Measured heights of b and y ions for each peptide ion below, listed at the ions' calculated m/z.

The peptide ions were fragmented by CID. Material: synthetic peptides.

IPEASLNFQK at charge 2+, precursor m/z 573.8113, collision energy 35
211.144	2	b2
340.187	2	b3
411.224	2	b4
422.240	2	y3
498.256	2	b5
517.269	100	y9 2+
536.283	5	y4
649.367	3	y5
725.383	2	b7
736.399	10	y6
807.436	13	y7
936.479	15	y8
1000.510	2	b9
1033.531	6	y9

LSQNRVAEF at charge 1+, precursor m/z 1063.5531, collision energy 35
443.225	2	b4
599.326	19	b5
621.336	6	y5
698.394	6	b6
735.378	11	y6
769.432	15	b7
863.437	9	y7
898.474	100	b8
950.469	2	y8

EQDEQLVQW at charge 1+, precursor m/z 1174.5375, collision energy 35
373.135	7	b3
502.178	2	b4
545.308	2	y4
630.237	5	b5
673.367	4	y5
743.321	22	b6
842.389	100	b7
970.448	61	b8

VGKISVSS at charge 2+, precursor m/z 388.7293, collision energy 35
157.097	12	b2
193.082	40	y2
243.158	2	b5 2+
285.192	10	b3
292.150	8	y3
310.684	9	y6 2+
336.208	41	b7 2+
379.182	100	y4
398.276	10	b4
485.308	14	b5
492.266	8	y5
584.377	72	b6
620.361	24	y6
671.409	77	b7
677.383	47	y7

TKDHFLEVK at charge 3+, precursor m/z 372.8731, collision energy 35
147.113	8	y1
173.092	2	b3 2+
230.150	3	b2
241.622	11	b4 2+
244.658	1	y4 2+
246.181	56	y2
315.156	15	b5 2+
318.192	29	y5 2+
345.177	3	b3
375.224	2	y3
386.721	5	y6 2+
436.219	100	b7 2+
444.235	47	y7 2+
482.236	17	b4
485.753	22	b8 2+
488.308	27	y4
508.282	18	y8 2+
629.304	2	b5
635.376	13	y5
742.388	2	b6
871.431	2	b7

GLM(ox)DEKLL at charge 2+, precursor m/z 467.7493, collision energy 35
132.102	1	y1
171.113	8	b2
245.186	12	y2
318.148	13	b3
345.660	1	b6 2+
373.281	14	y3
382.697	100	y6 2+
402.202	18	b7 2+
433.175	7	b4
439.239	16	y7 2+
502.324	7	y4
562.218	10	b5
617.350	44	y5
690.313	14	b6
764.386	37	y6
803.397	69	b7

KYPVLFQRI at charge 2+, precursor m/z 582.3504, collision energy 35
288.203	1	y2
292.166	15	b2
389.218	1	b3
416.262	3	y3
436.771	26	y7 2+
488.287	1	b4
516.803	7	b8 2+
518.303	58	y8 2+
563.330	13	y4
601.371	2	b5
676.414	12	y5
748.439	1	b6
775.482	4	y6
872.535	100	y7
1035.599	16	y8